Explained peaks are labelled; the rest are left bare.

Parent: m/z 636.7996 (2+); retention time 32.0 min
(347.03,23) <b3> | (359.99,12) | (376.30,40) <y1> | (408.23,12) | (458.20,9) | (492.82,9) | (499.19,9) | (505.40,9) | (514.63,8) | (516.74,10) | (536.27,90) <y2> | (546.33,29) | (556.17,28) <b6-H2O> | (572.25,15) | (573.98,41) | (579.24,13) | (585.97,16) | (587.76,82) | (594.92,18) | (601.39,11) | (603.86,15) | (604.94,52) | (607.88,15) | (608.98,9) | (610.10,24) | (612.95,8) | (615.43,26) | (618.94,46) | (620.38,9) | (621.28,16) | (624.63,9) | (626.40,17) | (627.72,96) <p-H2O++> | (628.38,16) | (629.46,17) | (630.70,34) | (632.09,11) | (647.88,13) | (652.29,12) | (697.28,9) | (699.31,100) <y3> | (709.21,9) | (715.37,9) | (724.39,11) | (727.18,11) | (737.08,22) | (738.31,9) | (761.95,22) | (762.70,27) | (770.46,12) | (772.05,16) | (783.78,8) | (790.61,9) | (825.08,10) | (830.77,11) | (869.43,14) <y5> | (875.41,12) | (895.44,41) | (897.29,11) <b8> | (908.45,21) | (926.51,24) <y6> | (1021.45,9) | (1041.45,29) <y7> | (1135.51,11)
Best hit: C(+57.02)ADGGLYC(+57.02)K(+229.16)
Certainty: 99%
Other contenders: n/a
PTMs: carbamidomethylation on C1, carbamidomethylation on C8 and a TMT 6/10/11-plex tag on K9
Calculated monoisotopic mass: 1271.5841 Da
Mass error: +0.4 ppm
Protein: 1,4-alpha-glucan-branching enzyme (GBE1, Q04446)
Taxon: Homo sapiens
Neutral mass: 1271.585 Da
Order not fixed by the main ion series: C1-A2, G5-L6

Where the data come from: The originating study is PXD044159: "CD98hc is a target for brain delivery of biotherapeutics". The sample analysed here came from Homo sapiens. The sample was digested using trypsin. Mass spectrometer Orbitrap Fusion, fragmentation CID. Fragment m/z values are accurate only to about 0.5.